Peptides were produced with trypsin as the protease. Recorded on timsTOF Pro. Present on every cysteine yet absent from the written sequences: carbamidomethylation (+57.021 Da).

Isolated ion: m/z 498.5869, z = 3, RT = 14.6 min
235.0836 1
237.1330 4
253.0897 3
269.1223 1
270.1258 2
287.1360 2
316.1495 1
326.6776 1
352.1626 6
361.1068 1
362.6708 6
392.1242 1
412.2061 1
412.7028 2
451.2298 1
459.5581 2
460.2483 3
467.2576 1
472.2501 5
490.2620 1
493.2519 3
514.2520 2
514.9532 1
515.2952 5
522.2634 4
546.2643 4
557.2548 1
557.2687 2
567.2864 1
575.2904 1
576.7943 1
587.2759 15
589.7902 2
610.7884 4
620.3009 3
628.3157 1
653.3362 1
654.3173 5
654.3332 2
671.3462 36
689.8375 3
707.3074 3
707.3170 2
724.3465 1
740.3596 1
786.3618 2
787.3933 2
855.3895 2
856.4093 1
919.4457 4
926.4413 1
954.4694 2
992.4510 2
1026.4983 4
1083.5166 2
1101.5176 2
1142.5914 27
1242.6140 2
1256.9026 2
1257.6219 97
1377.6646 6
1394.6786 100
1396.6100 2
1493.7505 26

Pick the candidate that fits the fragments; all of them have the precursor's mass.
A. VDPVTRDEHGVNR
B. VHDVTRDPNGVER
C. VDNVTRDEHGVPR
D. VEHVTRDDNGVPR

Candidate B. The b and y ion matches total 2 for A, 11 for B, 1 for C and 1 for D.

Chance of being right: 0.99
Fragment assignments: y4 460.2483; y6 671.3462; y9++ 522.2634; y10 1142.5914; y11 1257.6219; y12 1394.6786; b2 237.1330; b3 352.1626; b4 451.2298; b7++ 412.2061; b10++ 546.2643; y2-NH3 287.1360; y5-NH3 557.2687; y6-H2O 653.3362; y6-NH3 654.3173; y9-NH3 1026.4983; y11-H2O++ 620.3009; y12-NH3 1377.6646; precursor 1493.7505; PNG internal 269.1223; DVT internal 316.1495; DVTR internal 472.2501